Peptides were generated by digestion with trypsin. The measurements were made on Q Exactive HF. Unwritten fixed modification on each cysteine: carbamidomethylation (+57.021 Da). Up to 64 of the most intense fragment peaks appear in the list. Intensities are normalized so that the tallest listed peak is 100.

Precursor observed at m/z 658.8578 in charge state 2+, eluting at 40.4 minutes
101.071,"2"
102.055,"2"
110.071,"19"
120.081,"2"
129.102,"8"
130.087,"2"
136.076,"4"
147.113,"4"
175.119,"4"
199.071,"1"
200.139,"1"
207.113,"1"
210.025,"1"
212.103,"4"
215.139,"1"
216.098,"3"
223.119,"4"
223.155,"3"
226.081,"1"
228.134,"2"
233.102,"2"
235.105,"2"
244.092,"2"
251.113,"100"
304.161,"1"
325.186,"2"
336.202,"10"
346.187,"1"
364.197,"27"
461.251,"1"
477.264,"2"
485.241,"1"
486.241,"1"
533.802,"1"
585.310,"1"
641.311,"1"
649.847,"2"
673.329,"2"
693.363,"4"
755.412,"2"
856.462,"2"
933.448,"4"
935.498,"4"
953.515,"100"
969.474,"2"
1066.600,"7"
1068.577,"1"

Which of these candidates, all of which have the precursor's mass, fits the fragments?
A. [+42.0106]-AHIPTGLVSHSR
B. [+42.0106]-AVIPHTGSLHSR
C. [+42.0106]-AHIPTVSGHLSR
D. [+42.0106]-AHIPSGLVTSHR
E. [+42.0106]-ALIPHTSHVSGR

Select A ([+42.0106]-AHIPTGLVSHSR).

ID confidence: 99%
Peaks accounted for:
- imm(H), 110.071
- y1, 175.119
- a2, 223.119
- b2-H2O, 233.102
- b2, 251.113
- a3, 336.202
- b3-H2O, 346.187
- b3, 364.197
- b4, 461.251
- y9++, 477.264
- y4, 486.241
- y10++, 533.802
- y5, 585.310
- prec-H2O++, 649.847
- y7, 755.412
- y8, 856.462
- y9-H2O, 935.498
- y9, 953.515
- y10, 1066.600